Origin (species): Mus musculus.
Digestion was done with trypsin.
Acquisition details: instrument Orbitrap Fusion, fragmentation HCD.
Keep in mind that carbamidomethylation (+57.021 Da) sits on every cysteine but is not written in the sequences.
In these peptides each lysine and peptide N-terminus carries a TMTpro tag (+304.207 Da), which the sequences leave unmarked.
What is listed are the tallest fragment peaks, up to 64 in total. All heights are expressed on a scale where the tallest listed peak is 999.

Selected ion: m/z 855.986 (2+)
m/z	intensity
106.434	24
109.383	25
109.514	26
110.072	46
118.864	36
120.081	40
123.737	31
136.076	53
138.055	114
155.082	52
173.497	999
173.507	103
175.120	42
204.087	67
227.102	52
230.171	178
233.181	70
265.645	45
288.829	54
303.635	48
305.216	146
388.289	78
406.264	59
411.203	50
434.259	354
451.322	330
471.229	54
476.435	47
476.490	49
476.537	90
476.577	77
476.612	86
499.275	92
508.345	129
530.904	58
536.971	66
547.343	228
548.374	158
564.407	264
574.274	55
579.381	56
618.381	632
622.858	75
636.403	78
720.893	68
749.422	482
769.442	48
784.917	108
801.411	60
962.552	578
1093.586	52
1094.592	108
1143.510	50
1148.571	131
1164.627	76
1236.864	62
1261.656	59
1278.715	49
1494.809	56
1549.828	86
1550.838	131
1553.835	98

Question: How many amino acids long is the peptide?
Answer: 10 residues in total.

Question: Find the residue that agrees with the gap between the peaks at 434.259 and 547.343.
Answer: Delta = 113.084; match: leucine or isoleucine (L/I) (residue mass 113.084).

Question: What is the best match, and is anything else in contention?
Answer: ELAMPGEDLK
Posterior probability: 99%

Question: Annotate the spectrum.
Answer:
y1: 451.322
y2: 564.407
y6: 962.552
y7: 1093.586
y8: 1164.627
b1: 434.259
b2: 547.343
b3: 618.381
b4: 749.422
a1: 406.264
cleaved tag: 305.216